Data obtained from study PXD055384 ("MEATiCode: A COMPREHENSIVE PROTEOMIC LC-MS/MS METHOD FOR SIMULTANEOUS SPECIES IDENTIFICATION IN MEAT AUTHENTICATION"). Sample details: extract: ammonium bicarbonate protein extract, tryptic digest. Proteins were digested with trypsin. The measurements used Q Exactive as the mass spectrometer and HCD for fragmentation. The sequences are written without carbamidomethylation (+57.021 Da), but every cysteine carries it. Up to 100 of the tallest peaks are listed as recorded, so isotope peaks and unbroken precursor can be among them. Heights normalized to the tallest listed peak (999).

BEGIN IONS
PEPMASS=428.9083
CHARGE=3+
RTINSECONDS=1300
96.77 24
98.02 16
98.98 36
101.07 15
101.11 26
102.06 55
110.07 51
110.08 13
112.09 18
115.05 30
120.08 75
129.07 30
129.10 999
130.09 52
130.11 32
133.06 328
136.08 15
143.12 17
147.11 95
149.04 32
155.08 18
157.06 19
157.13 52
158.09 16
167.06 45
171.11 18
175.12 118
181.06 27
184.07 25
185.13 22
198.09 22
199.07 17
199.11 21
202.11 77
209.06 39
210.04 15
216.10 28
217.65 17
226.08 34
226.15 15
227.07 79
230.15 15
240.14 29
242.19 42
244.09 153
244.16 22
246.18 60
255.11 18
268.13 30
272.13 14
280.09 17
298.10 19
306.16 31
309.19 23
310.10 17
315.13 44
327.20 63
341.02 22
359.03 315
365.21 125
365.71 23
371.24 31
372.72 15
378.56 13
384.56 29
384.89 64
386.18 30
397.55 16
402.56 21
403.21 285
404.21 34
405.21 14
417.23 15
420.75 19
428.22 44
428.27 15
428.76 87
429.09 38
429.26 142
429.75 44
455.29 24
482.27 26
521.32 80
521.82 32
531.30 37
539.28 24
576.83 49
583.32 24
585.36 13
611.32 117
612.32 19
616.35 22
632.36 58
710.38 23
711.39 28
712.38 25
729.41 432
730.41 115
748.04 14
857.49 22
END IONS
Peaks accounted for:
  729.41 y6
  403.21 y3
  244.09 b2
  365.21 y6^2+
  175.12 y1
  730.41 y6 isotope
  521.32 y9^2+
  227.07 b2-NH3
  202.11 y3^2+
  327.20 KPT internal
  632.36 y5
  576.83 y10-NH3^2+
  315.13 b3
  531.30 y4
  404.21 y3 isotope
  226.08 b2-H2O
  521.82 y9^2+ isotope
  306.16 y2
  386.18 y3-NH3
  216.10 a2
  101.11 Imm-K
  712.38 y6-NH3
  539.28 b5-NH3
  309.19 KPT-H2O internal
  365.71 y6^2+ isotope
  420.75 y7-NH3^2+
  298.10 b3-NH3
  112.09 Imm-R-NH3
  158.09 y1-NH3
  101.07 Imm-Q
Match: DQALKPTKPMR [0.99]
PTMs: none | Molecular formula: C55H97N17O16S | Calculated mass: 1283.7020 Da | Precursor error: +0.8 ppm | Intensity explained: 36% | Backbone bonds with an ion: 8 of 10 | Measured neutral mass: 1283.703 Da | Order taken from the database: D1-Q2, L4-K5